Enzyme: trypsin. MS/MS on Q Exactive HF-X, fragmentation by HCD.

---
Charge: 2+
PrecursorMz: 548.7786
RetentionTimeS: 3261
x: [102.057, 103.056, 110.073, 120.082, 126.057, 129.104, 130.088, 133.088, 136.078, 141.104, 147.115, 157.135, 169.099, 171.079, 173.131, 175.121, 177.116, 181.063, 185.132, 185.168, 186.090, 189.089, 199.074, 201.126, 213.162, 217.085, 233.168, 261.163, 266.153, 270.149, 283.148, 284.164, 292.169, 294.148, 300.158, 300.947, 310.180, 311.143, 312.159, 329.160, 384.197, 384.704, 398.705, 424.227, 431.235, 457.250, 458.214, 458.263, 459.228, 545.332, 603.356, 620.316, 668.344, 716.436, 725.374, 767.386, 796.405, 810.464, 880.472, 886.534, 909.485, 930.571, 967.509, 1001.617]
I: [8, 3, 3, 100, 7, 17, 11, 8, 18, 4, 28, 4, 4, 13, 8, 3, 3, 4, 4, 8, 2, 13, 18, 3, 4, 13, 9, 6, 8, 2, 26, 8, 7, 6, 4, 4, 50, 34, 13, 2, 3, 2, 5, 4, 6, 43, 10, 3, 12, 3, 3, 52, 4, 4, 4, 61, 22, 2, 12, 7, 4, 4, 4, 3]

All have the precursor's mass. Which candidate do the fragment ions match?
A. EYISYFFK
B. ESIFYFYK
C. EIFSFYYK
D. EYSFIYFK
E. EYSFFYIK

Result: B, ESIFYFYK. Compare the matched b and y ions: 2 for A, 9 for B, 4 for C, 3 for D and 2 for E.

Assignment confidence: 99%
Ions assigned: y1 +K at 147.12, y2 +Y at 310.18, y3 +F at 457.25, y4 +Y at 620.32, y5 +F at 767.39, y5^2 at 384.20, y6 +I at 880.47, y7 +S at 967.51, b2 +ES at 217.09, y1-H2O at 129.10, y1-NH3 at 130.09, y2-H2O at 292.17, b2-H2O at 199.07, b3-H2O at 312.16, b4-H2O at 459.23, a1 at 102.06, a2 at 189.09, SI-CO internal at 173.13, SI internal at 201.13, IF-CO internal at 233.17, IF internal at 261.16, FY-CO internal at 283.15, FY internal at 311.14, IFY internal at 424.23, FYF internal at 458.21, imm. F at 120.08, imm. Y at 136.08